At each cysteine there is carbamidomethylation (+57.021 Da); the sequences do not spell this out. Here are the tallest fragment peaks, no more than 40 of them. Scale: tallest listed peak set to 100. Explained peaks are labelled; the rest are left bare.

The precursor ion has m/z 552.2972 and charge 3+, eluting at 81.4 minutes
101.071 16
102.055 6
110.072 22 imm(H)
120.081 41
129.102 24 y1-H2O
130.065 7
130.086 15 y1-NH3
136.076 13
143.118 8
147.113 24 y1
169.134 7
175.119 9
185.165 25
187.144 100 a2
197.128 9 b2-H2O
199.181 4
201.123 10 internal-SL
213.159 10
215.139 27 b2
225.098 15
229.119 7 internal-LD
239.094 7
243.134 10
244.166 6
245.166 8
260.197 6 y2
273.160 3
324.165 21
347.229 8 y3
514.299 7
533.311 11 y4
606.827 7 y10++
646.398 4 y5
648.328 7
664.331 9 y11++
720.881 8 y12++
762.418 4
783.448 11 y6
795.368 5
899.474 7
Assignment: TLLDDNSLHLWSLK [0.99]
Monoisotopic mass: 1653.8726 Da
Mass error: -1.7 ppm
Share of listed intensity explained: 55%
Source protein: LLGL scribble cell polarity complex component 2 (LLGL2, Q6P1M3)
Neutral mass: 1653.870 Da

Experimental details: Sample source (organism): Homo sapiens. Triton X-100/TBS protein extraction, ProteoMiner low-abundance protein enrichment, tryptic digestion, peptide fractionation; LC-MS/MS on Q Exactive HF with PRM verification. Precursor fragmentation: HCD.